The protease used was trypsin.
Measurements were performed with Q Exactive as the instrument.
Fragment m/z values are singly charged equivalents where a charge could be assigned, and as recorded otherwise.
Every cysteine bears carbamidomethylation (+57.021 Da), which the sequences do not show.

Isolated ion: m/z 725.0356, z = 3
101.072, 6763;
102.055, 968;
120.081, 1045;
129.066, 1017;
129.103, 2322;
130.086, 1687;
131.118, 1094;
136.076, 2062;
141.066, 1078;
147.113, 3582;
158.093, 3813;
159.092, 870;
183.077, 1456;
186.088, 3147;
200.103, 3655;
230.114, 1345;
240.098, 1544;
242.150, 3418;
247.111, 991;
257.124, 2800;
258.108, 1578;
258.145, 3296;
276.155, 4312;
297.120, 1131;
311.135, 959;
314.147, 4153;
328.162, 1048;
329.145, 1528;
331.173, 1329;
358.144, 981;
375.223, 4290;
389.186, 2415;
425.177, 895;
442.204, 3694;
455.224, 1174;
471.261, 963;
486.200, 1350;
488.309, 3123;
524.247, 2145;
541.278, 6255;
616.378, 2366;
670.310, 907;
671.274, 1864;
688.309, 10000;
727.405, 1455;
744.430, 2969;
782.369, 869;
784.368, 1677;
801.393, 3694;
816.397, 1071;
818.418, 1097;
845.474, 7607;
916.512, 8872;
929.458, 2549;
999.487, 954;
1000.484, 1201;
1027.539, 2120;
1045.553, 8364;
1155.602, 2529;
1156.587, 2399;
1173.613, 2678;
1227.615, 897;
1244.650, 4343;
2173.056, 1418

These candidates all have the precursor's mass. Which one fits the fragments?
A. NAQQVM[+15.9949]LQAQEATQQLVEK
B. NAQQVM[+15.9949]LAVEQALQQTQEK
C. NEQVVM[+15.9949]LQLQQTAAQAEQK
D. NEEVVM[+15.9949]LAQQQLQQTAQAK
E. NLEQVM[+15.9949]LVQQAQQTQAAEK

A.

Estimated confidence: very strong
Labelled peaks: 101.072 is Q immonium | 102.055 is E immonium | 129.103 is y1-H2O | 130.086 is y1-NH3 | 147.113 is y1 | 158.093 is a2 | 186.088 is b2 | 200.103 is AQ internal | 230.114 is TQ internal | 240.098 is QE-H2O internal | 242.150 is LQ internal | 247.111 is VM[+15.9949] internal | 257.124 is QQ internal | 258.108 is QE internal | 258.145 is y2-H2O | 276.155 is y2 | 297.120 is b3-NH3 | 311.135 is AQE-H2O internal | 314.147 is b3 | 328.162 is AQQ internal | 329.145 is AQE internal | 375.223 is y3 | 389.186 is M[+15.9949]LQ internal | 425.177 is b4-NH3 | 442.204 is b4 | 471.261 is TQQL internal | 488.309 is y4 | 524.247 is b5-NH3 | 541.278 is b5 | 688.309 is b6 | 727.405 is y6-NH3 | 744.430 is y6 | 784.368 is b7-NH3 | 801.393 is b7 | 845.474 is y7 | 916.512 is y8 | 929.458 is b8 | 1000.484 is b9 | 1027.539 is y9-H2O | 1045.553 is y9 | 1155.602 is y10-H2O | 1156.587 is y10-NH3 | 1173.613 is y10 | 1227.615 is y11-NH3 | 1244.650 is y11